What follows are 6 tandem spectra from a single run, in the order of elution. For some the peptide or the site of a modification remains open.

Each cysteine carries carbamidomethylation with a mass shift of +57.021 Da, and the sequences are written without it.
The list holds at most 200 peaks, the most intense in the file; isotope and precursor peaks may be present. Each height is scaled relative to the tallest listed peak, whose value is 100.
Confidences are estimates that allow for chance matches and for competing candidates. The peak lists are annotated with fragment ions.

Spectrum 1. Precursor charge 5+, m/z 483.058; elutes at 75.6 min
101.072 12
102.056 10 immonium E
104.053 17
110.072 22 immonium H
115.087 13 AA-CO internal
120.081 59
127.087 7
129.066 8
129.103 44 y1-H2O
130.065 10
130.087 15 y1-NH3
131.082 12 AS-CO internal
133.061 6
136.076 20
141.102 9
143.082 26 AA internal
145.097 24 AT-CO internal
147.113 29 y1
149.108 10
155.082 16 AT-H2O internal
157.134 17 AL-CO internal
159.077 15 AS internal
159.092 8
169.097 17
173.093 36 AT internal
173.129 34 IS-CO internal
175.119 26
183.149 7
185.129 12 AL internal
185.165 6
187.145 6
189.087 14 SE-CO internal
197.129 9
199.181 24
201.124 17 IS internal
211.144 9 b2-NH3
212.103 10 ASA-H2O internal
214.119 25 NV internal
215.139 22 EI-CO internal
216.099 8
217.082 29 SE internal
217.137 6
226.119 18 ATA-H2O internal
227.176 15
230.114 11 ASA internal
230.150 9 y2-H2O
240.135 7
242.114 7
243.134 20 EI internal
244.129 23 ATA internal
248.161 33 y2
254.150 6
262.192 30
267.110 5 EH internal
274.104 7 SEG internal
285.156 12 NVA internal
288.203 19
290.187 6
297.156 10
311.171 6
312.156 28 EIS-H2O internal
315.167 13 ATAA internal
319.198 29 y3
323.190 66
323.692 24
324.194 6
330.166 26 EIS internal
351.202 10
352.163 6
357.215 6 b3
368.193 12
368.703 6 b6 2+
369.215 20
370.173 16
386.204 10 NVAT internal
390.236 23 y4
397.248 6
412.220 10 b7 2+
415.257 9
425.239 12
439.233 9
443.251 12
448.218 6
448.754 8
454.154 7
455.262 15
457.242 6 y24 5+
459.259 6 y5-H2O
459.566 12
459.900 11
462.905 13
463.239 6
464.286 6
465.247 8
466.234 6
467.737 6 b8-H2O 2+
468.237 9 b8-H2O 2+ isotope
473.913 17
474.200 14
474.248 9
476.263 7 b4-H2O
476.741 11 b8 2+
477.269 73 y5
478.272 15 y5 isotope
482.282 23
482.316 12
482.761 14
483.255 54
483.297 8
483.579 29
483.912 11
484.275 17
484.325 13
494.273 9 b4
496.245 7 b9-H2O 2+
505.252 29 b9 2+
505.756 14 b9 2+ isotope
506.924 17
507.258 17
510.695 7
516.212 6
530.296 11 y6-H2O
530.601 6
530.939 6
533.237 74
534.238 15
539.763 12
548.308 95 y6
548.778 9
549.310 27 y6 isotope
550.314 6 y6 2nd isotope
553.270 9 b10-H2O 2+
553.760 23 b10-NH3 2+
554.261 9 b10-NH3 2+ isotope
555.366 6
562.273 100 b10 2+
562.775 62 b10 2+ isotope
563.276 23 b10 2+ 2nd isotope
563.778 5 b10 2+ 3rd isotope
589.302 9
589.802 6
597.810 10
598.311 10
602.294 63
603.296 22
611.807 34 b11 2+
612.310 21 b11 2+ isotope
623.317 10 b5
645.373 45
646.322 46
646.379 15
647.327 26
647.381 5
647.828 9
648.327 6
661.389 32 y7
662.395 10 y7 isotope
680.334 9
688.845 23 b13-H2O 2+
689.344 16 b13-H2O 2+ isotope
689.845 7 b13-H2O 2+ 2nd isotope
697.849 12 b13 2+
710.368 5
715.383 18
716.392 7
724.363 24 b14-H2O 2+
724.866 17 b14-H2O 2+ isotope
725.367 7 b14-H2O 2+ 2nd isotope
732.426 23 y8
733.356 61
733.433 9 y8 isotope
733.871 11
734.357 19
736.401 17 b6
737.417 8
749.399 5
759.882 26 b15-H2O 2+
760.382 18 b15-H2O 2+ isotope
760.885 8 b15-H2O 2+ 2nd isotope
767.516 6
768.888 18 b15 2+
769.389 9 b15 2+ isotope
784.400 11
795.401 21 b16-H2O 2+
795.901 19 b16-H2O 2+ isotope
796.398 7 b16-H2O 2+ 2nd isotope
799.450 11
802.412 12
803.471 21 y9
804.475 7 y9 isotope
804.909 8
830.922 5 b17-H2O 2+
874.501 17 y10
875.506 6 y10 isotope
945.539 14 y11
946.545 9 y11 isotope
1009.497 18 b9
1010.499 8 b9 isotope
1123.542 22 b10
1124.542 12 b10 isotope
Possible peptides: {"KVEHEISEGNVATAAAAALASAATK isolated at M+1": "very likely"}
Formula: C102H172N30O37; Monoisotopic mass: 2409.2500 Da; Explained intensity: 54%; Neutral mass: 2410.254 Da (M+1 peak)

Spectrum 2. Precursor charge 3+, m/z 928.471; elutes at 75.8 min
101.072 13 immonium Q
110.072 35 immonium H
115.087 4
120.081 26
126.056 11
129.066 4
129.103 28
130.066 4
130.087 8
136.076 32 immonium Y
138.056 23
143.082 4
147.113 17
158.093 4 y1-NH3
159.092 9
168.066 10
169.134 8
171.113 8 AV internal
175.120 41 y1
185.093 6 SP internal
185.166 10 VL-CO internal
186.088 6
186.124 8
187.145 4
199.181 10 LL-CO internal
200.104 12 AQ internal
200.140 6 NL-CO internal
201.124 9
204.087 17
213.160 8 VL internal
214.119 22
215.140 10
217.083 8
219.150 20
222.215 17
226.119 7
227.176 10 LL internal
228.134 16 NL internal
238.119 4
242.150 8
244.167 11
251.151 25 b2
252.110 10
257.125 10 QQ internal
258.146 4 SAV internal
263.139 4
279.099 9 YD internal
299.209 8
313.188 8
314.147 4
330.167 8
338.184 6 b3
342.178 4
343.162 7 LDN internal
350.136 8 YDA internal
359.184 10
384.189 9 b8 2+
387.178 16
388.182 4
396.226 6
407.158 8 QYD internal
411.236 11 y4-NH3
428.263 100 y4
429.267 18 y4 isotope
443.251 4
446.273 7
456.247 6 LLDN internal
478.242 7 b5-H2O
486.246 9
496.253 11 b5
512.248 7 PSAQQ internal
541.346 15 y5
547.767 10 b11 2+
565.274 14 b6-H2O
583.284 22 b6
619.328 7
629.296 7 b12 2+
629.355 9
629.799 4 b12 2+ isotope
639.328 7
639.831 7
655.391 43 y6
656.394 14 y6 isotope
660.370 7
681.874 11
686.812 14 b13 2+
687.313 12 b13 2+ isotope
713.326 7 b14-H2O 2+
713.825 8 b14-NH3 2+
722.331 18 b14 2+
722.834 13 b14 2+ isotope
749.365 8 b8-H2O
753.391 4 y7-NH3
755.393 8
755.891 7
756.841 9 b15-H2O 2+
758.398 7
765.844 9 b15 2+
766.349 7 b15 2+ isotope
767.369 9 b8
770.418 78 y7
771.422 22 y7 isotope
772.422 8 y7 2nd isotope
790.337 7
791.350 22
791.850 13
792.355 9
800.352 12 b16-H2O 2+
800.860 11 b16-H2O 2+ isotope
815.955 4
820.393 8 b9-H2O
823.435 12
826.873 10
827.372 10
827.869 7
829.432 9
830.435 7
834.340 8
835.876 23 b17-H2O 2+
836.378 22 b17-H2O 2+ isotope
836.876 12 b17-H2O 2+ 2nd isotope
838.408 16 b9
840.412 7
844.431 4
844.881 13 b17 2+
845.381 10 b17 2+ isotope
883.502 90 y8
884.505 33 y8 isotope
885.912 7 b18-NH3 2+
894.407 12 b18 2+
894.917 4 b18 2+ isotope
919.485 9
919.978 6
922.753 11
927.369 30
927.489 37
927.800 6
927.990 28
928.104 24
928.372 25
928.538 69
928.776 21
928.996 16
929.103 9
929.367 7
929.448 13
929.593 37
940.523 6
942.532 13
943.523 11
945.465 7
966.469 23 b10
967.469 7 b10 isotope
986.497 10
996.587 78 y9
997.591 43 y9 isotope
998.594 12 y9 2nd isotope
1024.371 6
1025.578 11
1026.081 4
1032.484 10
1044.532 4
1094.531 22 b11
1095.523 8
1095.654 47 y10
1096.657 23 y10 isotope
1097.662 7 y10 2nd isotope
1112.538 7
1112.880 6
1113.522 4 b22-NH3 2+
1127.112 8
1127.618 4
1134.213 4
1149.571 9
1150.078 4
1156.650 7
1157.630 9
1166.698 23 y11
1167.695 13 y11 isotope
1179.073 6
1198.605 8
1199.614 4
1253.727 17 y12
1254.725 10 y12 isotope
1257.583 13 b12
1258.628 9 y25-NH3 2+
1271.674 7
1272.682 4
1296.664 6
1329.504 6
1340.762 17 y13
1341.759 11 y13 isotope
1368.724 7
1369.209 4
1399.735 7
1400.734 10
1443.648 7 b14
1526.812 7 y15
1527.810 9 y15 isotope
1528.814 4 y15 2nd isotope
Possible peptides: {"LHSSASPSAQQYDASSAVLLDNLPGVR": "near certain"}
Formula: C119H191N35O42; Monoisotopic mass: 2782.3886 Da; Explained intensity: 56%; Neutral mass: 2782.391 Da

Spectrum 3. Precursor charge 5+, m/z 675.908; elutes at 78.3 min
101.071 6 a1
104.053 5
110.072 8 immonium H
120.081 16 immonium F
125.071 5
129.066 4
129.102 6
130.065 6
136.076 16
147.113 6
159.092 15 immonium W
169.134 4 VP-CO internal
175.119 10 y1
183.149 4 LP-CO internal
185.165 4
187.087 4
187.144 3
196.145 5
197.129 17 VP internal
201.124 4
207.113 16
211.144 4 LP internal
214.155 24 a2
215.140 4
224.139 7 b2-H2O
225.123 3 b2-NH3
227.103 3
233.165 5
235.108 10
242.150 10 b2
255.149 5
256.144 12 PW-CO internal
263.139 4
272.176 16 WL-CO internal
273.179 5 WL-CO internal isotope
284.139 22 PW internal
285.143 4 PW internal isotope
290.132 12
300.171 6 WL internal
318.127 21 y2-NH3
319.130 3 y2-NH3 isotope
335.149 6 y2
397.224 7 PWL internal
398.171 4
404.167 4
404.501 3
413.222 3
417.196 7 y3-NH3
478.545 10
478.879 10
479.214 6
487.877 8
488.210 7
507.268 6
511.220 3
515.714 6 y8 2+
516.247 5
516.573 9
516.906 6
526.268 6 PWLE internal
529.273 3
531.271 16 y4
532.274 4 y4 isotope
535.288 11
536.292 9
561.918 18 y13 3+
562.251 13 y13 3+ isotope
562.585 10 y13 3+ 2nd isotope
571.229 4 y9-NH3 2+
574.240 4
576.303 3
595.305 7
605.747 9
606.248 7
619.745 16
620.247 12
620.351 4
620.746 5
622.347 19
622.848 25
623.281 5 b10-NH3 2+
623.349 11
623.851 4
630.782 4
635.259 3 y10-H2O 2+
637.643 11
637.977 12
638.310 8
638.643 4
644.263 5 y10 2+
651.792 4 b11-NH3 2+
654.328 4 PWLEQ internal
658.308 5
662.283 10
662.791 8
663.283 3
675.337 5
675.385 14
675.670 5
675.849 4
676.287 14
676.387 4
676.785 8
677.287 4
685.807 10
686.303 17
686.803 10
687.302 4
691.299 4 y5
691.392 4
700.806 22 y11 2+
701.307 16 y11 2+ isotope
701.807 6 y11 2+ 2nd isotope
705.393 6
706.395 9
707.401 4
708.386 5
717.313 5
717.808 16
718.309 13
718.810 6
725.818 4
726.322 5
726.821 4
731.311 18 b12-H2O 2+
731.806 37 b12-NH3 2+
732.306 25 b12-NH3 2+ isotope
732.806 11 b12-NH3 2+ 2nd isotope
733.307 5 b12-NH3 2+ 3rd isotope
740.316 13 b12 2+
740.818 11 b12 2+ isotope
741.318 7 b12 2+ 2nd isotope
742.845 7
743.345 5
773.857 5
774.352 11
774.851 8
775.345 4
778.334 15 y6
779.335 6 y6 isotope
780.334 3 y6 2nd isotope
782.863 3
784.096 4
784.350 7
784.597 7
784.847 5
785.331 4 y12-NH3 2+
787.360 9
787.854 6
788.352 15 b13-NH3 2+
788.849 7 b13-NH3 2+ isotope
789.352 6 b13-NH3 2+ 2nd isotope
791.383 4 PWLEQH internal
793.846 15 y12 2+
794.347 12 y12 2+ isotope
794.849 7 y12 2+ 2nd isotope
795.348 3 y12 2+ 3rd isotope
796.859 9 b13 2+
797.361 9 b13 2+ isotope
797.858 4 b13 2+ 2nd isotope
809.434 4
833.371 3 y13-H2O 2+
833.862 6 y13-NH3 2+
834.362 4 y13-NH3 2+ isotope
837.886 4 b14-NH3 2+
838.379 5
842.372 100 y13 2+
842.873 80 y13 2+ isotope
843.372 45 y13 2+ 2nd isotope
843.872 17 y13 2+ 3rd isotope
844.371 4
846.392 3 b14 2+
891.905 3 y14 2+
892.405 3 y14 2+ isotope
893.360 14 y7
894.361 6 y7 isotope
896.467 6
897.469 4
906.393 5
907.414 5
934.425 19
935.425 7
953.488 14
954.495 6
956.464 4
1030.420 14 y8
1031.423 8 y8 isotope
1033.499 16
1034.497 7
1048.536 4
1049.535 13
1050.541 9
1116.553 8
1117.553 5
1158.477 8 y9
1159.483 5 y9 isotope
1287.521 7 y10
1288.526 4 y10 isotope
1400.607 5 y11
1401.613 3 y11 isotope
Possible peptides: {"QLPCNHLFHDGCIVPWLEQHDSCPVCR isolated at M+1": "very likely"}
Formula: C145H216N44O42S4; Monoisotopic mass: 3373.5002 Da; Explained intensity: 54%; Neutral mass: 3374.504 Da (M+1 peak)

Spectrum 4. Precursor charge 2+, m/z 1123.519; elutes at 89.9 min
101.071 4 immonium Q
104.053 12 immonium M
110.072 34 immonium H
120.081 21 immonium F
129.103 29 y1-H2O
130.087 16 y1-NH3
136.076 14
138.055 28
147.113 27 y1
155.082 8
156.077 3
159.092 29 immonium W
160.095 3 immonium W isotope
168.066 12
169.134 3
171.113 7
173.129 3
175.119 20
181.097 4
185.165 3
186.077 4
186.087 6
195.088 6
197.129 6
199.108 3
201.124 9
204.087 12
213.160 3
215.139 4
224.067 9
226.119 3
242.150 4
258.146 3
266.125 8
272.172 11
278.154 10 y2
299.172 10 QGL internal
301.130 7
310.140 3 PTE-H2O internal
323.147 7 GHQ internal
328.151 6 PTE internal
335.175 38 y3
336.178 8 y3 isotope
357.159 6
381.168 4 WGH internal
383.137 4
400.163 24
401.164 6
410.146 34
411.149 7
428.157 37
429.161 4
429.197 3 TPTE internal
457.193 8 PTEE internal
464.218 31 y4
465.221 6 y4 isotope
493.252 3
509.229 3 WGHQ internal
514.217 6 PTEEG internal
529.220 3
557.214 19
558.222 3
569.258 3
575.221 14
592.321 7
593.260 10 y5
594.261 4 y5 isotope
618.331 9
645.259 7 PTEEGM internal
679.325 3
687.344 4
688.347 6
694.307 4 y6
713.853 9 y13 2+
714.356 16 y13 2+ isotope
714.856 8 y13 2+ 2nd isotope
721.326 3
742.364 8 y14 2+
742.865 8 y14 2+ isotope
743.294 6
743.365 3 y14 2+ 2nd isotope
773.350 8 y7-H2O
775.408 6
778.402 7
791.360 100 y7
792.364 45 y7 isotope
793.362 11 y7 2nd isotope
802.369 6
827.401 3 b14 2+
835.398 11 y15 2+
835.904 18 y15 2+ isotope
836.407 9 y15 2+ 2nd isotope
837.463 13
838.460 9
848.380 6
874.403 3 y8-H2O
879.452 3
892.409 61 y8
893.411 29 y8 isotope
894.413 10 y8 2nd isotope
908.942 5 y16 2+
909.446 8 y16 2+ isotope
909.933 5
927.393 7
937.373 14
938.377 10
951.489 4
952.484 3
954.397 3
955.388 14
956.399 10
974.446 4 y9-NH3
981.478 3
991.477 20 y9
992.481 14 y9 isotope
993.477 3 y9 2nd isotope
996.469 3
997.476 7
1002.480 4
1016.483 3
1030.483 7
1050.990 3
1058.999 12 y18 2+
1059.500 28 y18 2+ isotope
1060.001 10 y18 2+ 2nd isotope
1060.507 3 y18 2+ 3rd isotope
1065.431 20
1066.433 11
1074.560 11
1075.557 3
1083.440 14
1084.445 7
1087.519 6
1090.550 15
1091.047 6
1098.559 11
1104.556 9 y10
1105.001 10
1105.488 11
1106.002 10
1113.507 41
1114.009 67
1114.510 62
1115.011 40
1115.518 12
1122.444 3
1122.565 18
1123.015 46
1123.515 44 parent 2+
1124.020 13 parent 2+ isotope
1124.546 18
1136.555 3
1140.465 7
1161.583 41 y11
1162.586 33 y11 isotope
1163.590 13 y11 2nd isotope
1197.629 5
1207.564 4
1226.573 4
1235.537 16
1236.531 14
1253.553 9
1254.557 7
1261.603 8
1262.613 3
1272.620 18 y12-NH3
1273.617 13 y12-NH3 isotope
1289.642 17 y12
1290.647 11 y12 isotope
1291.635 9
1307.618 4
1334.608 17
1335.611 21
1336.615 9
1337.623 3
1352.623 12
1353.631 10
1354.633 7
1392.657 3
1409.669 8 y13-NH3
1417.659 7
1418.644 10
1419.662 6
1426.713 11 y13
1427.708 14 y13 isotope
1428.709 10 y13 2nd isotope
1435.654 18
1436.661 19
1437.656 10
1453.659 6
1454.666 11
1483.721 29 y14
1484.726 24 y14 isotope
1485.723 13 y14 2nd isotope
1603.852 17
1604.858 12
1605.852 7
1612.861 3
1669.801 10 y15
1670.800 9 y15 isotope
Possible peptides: {"Q(+0.98)NWFWGHQGLVTPTEEGMK": "likely", "QN(+0.98)WFWGHQGLVTPTEEGMK": "long shot"}
Neutral mass: 2245.023 Da

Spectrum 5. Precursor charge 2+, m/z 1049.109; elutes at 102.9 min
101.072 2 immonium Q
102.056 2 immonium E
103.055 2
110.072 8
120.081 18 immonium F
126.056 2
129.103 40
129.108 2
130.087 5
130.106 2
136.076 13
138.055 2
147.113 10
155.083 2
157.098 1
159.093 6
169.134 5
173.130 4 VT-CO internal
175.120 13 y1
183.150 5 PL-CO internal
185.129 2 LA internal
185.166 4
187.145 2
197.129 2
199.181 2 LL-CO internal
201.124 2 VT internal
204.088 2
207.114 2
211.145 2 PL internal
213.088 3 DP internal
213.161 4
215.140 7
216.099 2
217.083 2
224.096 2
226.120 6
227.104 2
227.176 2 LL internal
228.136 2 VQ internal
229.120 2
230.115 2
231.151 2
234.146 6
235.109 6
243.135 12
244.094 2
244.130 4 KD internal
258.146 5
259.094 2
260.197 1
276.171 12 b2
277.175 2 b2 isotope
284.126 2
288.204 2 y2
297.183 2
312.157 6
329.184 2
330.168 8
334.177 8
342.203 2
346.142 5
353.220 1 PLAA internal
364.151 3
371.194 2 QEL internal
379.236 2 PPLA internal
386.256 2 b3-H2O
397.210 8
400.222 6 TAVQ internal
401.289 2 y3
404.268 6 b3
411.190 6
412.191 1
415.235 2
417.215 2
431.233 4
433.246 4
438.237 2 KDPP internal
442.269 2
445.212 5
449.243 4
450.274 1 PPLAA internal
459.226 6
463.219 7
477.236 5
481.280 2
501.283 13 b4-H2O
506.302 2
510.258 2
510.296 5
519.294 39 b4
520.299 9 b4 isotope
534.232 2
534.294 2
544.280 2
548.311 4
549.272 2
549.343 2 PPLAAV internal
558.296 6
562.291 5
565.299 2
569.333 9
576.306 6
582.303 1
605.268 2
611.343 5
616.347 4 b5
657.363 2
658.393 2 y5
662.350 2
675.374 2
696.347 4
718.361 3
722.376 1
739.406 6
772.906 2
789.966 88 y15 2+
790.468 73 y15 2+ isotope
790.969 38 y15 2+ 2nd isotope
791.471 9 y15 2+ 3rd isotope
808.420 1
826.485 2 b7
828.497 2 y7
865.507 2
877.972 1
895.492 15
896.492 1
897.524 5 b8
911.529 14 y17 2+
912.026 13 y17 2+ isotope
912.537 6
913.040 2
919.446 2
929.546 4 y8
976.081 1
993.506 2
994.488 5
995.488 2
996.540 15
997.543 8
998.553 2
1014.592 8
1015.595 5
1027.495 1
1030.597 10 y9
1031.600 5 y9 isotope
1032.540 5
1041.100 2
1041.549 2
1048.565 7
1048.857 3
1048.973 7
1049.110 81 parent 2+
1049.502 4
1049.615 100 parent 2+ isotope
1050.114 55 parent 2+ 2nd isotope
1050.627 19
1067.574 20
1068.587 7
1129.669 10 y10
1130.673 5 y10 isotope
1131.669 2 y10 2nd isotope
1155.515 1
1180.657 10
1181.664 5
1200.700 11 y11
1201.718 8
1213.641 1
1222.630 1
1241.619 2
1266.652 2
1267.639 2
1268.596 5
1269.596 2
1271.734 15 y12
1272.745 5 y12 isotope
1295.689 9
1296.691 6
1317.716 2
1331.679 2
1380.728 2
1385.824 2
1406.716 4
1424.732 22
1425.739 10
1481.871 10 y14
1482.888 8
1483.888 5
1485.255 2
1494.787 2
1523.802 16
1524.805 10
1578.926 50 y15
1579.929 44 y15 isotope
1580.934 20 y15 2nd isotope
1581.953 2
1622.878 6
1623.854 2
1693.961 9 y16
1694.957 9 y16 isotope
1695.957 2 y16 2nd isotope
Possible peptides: {"FKKDPPLAAVTTAVQELLR": "near certain"}
Formula: C96H161N25O27; Monoisotopic mass: 2096.1994 Da; Explained intensity: 57%; Neutral mass: 2096.203 Da
Probable second peptide in the scan: IESFVVEDIATGVQTLYSK, charge 2, m/z 1050.05; its peaks: y1 at 147.11 | y2 at 234.15 | b2 at 243.14 | b3 at 330.17 | y3 at 397.21 | b4 at 477.24 | y4 at 510.30 | b5 at 576.31 | y5 at 611.34 | b6 at 675.37 | y6 at 739.41 | y8 at 895.49 | b8 at 919.45 | y9 at 996.54 | y10 at 1067.57 | y11 at 1180.66 | y12 at 1295.69 | y13 at 1424.73 | y14 at 1523.80 | y15 at 1622.88

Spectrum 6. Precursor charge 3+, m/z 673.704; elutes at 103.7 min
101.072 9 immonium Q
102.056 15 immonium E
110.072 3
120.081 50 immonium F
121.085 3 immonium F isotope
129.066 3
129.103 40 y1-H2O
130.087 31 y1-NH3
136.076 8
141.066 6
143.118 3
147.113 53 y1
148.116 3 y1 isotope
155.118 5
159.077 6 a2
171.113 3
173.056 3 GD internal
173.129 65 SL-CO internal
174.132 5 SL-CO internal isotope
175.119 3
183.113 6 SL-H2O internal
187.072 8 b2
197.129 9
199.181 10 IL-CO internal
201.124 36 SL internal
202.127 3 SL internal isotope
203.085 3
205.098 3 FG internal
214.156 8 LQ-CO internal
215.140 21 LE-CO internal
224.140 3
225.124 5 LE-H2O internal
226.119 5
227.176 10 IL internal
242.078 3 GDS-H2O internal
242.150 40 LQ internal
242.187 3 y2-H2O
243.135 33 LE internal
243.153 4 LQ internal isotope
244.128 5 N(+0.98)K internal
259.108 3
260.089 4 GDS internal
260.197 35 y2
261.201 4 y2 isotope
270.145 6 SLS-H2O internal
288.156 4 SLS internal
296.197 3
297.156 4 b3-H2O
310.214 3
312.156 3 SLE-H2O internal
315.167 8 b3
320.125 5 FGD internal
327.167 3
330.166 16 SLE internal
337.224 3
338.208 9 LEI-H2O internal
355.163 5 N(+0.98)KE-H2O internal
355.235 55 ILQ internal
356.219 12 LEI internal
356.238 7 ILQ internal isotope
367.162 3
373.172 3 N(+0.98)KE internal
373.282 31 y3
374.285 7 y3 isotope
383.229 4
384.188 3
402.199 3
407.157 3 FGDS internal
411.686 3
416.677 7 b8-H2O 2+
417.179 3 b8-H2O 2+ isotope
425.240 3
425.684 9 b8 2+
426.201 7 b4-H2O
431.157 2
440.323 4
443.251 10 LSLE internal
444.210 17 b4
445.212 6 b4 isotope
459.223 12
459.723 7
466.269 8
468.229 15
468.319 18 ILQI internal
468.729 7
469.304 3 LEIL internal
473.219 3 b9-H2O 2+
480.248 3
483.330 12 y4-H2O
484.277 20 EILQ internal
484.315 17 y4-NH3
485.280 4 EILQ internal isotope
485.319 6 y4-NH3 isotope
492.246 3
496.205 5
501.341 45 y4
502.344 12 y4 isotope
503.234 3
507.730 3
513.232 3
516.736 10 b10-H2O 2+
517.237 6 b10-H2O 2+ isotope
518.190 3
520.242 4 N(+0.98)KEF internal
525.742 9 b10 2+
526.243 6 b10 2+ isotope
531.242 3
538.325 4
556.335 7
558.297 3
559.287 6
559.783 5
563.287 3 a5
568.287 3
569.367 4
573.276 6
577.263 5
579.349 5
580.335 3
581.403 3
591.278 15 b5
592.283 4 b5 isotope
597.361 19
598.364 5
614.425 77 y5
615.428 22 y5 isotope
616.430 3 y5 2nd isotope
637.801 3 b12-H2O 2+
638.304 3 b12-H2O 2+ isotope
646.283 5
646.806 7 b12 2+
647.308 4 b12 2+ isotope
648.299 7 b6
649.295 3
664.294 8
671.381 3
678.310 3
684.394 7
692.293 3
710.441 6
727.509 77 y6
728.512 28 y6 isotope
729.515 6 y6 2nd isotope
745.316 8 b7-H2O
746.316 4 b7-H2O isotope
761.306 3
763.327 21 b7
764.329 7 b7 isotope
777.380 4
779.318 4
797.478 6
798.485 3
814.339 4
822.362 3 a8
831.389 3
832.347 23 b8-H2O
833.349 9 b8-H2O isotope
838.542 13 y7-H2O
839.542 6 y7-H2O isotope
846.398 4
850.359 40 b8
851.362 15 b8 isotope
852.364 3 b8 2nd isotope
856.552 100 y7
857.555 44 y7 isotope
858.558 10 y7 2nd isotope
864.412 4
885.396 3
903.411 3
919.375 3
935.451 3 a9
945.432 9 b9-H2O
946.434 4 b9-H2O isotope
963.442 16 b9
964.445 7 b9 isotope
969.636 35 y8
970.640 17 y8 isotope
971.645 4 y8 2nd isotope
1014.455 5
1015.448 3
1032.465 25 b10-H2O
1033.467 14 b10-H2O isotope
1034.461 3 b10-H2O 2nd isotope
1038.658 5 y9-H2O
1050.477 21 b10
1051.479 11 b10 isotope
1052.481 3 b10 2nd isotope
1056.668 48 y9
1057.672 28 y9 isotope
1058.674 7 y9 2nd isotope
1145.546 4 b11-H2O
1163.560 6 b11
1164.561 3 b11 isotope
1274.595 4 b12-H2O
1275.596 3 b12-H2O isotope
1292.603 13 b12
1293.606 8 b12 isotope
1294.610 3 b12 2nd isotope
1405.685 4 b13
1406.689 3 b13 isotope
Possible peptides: {"AN(+0.98)KEFGDSLSLEILQIIK": "near certain"}
Formula: C91H151N21O30; Monoisotopic mass: 2018.0936 Da; Explained intensity: 84%; Neutral mass: 2018.090 Da

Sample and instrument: The sample under study is from Homo sapiens. Conditions of this sample: material: bladder tissue; method: LC-MS/MS, Q Exactive HF. Digestion protease: trypsin. Fragmentation = HCD.